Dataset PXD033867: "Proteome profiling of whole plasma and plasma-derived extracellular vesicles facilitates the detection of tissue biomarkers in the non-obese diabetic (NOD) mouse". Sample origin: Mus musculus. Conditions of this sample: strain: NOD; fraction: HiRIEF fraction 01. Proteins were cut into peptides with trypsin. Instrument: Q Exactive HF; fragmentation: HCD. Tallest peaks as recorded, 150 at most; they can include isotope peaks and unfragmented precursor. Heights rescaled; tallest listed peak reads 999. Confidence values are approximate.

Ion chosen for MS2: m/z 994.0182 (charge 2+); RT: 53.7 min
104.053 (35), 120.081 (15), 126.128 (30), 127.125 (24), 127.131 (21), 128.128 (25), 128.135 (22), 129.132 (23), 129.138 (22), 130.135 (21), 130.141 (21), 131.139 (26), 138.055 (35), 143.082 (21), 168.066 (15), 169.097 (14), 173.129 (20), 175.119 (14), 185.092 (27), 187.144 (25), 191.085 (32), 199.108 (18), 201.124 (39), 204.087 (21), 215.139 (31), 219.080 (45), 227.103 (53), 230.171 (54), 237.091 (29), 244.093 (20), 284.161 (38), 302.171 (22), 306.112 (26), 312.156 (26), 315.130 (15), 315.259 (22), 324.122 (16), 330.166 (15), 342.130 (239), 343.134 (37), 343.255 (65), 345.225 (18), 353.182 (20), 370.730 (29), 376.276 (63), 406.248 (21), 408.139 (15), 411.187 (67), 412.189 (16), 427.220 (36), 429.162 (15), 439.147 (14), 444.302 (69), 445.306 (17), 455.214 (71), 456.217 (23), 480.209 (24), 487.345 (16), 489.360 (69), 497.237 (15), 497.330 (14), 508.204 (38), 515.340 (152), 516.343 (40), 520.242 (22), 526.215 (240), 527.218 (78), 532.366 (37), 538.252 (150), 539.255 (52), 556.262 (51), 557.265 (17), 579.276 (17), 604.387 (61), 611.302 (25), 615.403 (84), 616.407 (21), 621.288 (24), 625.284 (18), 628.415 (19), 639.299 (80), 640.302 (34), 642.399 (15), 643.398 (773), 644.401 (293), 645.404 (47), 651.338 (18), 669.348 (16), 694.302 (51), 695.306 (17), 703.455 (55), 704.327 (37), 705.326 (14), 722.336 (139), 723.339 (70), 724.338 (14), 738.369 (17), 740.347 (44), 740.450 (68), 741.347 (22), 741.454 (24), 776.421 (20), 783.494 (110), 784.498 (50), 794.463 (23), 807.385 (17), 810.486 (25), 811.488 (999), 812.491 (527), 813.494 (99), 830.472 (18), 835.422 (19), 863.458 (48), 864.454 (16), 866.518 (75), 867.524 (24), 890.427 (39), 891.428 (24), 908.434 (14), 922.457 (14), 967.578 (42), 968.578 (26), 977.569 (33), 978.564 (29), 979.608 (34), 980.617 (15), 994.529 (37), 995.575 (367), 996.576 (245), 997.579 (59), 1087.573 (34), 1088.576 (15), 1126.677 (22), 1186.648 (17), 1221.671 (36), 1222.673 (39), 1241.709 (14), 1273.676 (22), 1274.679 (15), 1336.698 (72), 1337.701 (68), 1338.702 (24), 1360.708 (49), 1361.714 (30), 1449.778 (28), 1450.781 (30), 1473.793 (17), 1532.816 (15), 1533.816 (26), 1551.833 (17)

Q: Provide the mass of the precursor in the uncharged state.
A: The value is 1986.022 Da, the product of (m/z − 1.00728) and 2.

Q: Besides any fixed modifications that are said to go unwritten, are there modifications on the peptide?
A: Yes, this peptide has a TMT 6/10/11-plex tag on the N-terminus.

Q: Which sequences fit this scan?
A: (tmt)-LTAQPAPSPEDLTLSMS (confidence 0.99)

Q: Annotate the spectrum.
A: 237.091: y2, 324.122: y3, 538.252: y5, 651.338: y6, 343.255: b1, 444.302: b2, 515.340: b3, 643.398: b4, 740.450: b5, 811.488: b6, 1221.671: b10, 1336.698: b11, 1449.778: b12, 219.080: y2-H2O, 306.112: y3-H2O, 520.242: y5-H2O, 497.330: b3-H2O, 794.463: b6-NH3, 977.569: b8-H2O, 1532.816: b13-H2O, 315.259: a1, 487.345: a3, 615.403: a4, 783.494: a6, 169.097: internal PA, 173.129: internal LS-CO, 185.092: internal PS, 187.144: internal LT-CO, 199.108: internal PE-CO, 201.124: internal LS, 215.139: internal LT, 227.103: internal PE, 284.161: internal TLS-H2O, 302.171: internal TLS, 312.156: internal DLT-H2O, 330.166: internal DLT, 342.130: internal PED, 353.182: internal PAPS, 411.187: internal PSPE, 429.162: internal SPED, 455.214: internal PEDL, 526.215: internal PSPED, 556.262: internal PEDLT, 579.276: internal PAPSPE, 639.299: internal PSPEDL, 669.348: internal PEDLTL, 104.053: imm(M), 230.171: cleaved tag, 126.128: tag reporter, 127.125: tag reporter, 127.131: tag reporter, 128.128: tag reporter, 128.135: tag reporter, 129.132: tag reporter, 129.138: tag reporter, 130.135: tag reporter, 130.141: tag reporter, 131.139: tag reporter, 343.134: internal PED iso1, 412.189: internal PSPE iso1, 445.306: b2 iso1, 456.217: internal PEDL iso1, 516.343: b3 iso1, 527.218: internal PSPED iso1, 539.255: y5 iso1, 557.265: internal PEDLT iso1, 616.407: a4 iso1, 640.302: internal PSPEDL iso1, 644.401: b4 iso1, 645.404: b4 iso2, 741.454: b5 iso1, 784.498: a6 iso1, 812.491: b6 iso1, 813.494: b6 iso2, 978.564: b8-H2O iso1, 1222.673: b10 iso1, 1337.701: b11 iso1, 1338.702: b11 iso2, 1450.781: b12 iso1, 1533.816: b13-H2O iso1

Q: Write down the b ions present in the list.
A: b1, b2, b3, b4, b5, b6, b10, b11 and b12.